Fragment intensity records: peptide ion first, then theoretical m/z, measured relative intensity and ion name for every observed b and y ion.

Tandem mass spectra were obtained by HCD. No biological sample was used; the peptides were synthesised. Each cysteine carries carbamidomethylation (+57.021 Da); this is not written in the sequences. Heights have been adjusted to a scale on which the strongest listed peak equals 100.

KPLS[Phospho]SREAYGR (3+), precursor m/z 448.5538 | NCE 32
608.280 : 48% "y10 2+"; 595.283 : 31% "y5"
503.211 : 6% "y8 2+"; 466.241 : 30% "y4"
419.712 : 100% "y7 2+"; 395.204 : 15% "y3"
376.196 : 7% "y6 2+"; 375.189 : 4% "b6 2+"
339.239 : 5% "b3"; 232.140 : 10% "y2"
226.155 : 16% "b2"; 175.119 : 23% "y1"

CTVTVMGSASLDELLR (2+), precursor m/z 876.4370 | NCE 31
1490.788 : 7% "y14"; 1391.720 : 42% "y13"
1290.672 : 26% "y12"; 1191.604 : 100% "y11"
1060.563 : 91% "y10"; 1003.542 : 22% "y9"
916.510 : 16% "y8"; 845.473 : 20% "y7"
758.441 : 3% "y6"; 645.357 : 3% "y5"
561.270 : 4% "b5"; 530.330 : 16% "y4"
462.202 : 15% "b4"; 401.287 : 3% "y3"
361.154 : 15% "b3"; 288.203 : 3% "y2"
262.086 : 24% "b2"; 175.119 : 14% "y1"

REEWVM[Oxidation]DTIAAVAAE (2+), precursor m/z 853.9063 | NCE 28
1417.678 : 12% "b12"; 1318.610 : 32% "b11"
1247.573 : 11% "b10"; 1176.535 : 13% "b9"
1063.451 : 13% "b8"; 962.404 : 3% "b7"
847.377 : 4% "b6"; 780.380 : 5% "b14 2+"
744.861 : 7% "b13 2+"; 709.343 : 16% "b12 2+"
700.341 : 8% "b5"; 659.808 : 85% "b11 2+"
624.290 : 100% "b10 2+"; 601.273 : 2% "b4"
588.771 : 29% "b9 2+"; 532.229 : 19% "b8 2+"
531.277 : 2% "y6"; 460.240 : 3% "y5"
389.203 : 5% "y4"; 290.135 : 9% "y3"
219.098 : 15% "y2"; 148.060 : 17% "y1"

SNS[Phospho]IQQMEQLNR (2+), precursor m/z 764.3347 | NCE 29
1326.587 : 4% "y10"; 1159.589 : 17% "y9"
1046.505 : 100% "y8"; 918.446 : 87% "y7"
790.388 : 67% "y6"; 738.282 : 4% "b6"
659.347 : 53% "y5"; 610.223 : 8% "b5"
530.305 : 39% "y4"; 523.756 : 7% "y8 2+"
402.246 : 24% "y3"; 369.081 : 14% "b3"
289.162 : 33% "y2"; 202.082 : 22% "b2"
175.119 : 16% "y1"